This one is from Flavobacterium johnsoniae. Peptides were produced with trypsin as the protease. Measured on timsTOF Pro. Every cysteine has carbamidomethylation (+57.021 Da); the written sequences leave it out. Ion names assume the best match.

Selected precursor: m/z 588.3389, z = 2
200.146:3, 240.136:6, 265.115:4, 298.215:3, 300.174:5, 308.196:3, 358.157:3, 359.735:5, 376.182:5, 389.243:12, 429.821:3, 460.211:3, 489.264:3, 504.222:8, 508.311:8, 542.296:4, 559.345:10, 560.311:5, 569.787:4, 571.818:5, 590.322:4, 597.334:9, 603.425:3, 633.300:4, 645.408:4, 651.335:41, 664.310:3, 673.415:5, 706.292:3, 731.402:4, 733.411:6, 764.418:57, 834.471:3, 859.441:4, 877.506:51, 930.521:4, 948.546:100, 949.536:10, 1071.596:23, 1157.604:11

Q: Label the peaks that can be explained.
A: 389.243: y3+ +LEK | 651.335: y5+ +FD | 764.418: y6+ +L | 877.506: y7+ +L | 948.546: y8+ +A | 930.521: y8-H2O+ | 508.311: b5-NH3+ | 298.215: int. LAL

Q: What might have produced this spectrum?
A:
1. NLALLFDLEK (prob. 99%)

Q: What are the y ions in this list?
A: y3, y5, y6, y7 and y8.